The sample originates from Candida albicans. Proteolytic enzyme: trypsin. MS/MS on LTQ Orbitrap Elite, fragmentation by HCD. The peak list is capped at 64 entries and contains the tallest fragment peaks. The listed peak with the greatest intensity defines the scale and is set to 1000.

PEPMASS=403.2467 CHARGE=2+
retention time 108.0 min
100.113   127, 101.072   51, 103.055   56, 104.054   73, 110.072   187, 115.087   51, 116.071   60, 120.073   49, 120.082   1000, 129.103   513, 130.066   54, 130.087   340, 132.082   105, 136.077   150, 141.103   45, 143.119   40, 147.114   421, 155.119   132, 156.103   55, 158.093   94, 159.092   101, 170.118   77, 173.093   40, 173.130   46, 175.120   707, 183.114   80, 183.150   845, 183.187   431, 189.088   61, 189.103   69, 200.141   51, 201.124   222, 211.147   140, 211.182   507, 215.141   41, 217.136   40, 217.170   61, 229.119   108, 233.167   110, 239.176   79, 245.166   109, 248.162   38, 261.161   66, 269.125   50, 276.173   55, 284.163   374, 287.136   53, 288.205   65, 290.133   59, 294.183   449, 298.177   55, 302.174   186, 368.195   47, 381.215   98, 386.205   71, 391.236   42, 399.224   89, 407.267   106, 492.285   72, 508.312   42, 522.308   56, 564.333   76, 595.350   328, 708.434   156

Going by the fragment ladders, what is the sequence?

For the precursor at m/z 403.2467 in charge state 2+, the neutral mass is 804.479 Da.

y ions, from the C-terminus, starting at water plus a proton (19.018):
y1 147.114: +128.096 = K
y2 294.183: +147.069 = F
y3 407.267: +113.084 = L/I
y4 508.312: +101.045 = T
y5 595.350: +87.038 = S
y6 708.434: +113.084 = L/I
Subtracting the last y ion from MH+: 97.05 = P

The b-ion series, read from the N-terminus, with a start of 1.007 (one proton):
b2 211.147: +210.140 = a gap that could be L/I + P
b3 298.177: +87.030 = S
b4 399.224: +101.047 = T
Beyond the last b ion, up to the whole peptide (MH+, less water): 388.25 = a gap, not read here

The sequence assigned to this spectrum is PISTLFK, and its computed mass is 804.475 Da. Note that the steps do not separate L from I.

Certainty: 99%
Labelled peaks:
  120.082 F immonium
  129.103 y1-H2O
  130.087 y1-NH3
  147.114 y1
  173.130 IS-CO internal
  183.114 IS-H2O internal
  183.150 a2
  189.088 ST internal
  201.124 IS internal
  211.147 b2
  215.141 TL internal
  233.167 LF-CO internal
  261.161 LF internal
  276.173 y2-H2O
  284.163 IST-H2O internal
  294.183 y2
  298.177 b3
  302.174 IST internal
  381.215 b4-H2O
  399.224 b4
  407.267 y3
  508.312 y4
  595.350 y5
  708.434 y6